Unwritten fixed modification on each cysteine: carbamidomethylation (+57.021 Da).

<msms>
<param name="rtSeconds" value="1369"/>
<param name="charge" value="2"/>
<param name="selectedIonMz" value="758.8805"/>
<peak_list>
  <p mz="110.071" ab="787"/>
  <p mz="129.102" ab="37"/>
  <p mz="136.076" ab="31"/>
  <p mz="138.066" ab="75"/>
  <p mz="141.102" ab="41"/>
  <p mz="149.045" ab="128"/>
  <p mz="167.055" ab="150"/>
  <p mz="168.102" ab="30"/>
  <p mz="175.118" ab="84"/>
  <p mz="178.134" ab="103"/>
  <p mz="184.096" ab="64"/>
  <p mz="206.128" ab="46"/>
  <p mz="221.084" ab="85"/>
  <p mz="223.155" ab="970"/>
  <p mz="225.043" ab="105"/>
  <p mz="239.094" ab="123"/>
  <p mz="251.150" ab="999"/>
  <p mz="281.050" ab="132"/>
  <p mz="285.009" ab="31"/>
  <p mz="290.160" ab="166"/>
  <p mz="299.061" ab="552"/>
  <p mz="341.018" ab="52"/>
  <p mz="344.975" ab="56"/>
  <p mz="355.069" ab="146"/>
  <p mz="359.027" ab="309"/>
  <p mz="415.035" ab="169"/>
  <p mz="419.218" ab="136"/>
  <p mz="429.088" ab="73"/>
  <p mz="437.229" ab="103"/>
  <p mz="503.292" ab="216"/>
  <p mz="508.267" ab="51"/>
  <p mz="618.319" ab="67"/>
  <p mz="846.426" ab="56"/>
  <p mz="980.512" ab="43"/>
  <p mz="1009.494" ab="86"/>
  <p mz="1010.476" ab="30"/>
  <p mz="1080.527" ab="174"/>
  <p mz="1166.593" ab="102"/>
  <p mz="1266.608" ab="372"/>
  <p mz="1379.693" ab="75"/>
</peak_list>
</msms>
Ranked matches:
#1 HLWAYK[+100.0160]DLQSR: probable
Modified residues: succinylation on K6; Formula: C69H101N19O20; Mass error: -0.4 ppm; Cleavages seen: 8 of 10; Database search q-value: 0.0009; Protein match: Protein NipSnap homolog 1 (Nipsnap1, O55125); Stretches of unproven order: L8-S10
Annotated peaks: {"b2": 251.150, "a2": 223.155, "imm H": 110.071, "y9": 1266.608, "y4": 503.292, "y8": 1080.527, "b3-H2O": 419.218, "b3": 437.229, "y7": 1009.494, "y1": 175.118, "y10": 1379.693, "y5": 618.319, "y6": 846.426, "b4": 508.267, "imm Y": 136.076}

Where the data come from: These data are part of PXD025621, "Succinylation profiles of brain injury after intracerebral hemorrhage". Derived from Mus musculus. The sample: strain: C57BL/6; material: brain tissue; treatment: sham (saline injection); time: 3 days after surgery; extract: succinyllysine-enriched peptides. Protease used: trypsin. Acquired on Q Exactive HF with HCD.